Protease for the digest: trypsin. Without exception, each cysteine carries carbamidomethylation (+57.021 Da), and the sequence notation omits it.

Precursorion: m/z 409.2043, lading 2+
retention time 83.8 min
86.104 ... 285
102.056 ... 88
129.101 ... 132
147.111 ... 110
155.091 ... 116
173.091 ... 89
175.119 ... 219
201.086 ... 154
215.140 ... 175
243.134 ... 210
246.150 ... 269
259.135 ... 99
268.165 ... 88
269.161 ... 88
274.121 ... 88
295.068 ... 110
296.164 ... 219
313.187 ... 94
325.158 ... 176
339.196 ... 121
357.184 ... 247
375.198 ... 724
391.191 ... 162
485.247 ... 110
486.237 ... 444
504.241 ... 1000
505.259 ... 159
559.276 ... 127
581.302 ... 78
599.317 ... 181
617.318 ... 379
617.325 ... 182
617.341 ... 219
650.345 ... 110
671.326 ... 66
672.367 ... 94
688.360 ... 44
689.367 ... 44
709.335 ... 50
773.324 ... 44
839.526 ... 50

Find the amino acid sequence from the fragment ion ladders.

With a charge of 2+, the precursor at m/z 409.2043 amounts to 816.394 Da as a neutral molecule.

Stepping through the y ions from the C-terminus, beginning from water plus a proton (19.018):
y1 175.119: +156.101 = R
y3 375.198: +200.079 = a gap that may be A + E (this step gives no order)
y4 504.241: +129.043 = E
y5 617.325: +113.084 = L/I
y6 688.360: +71.035 = A
What remains between the final y ion and the whole peptide (MH+)? 129.04 = E

Sequence with mass gaps: EALE[200.079]R. Each L may be isoleucine.

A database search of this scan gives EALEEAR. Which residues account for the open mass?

200.079 Da is EA, whose residues add up to 200.080.
Peptide mass: 816.398 Da (calculated).

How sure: 98%
What each peak is: 102.056 is a1+, 173.091 is a2+, 175.119 is y1+, 201.086 is b2+, 215.140 is internal LE-CO, 243.134 is internal LE, 357.184 is y3-H2O+, 375.198 is y3+, 504.241 is y4+, 599.317 is y5-H2O+, 617.325 is y5+, 688.360 is y6+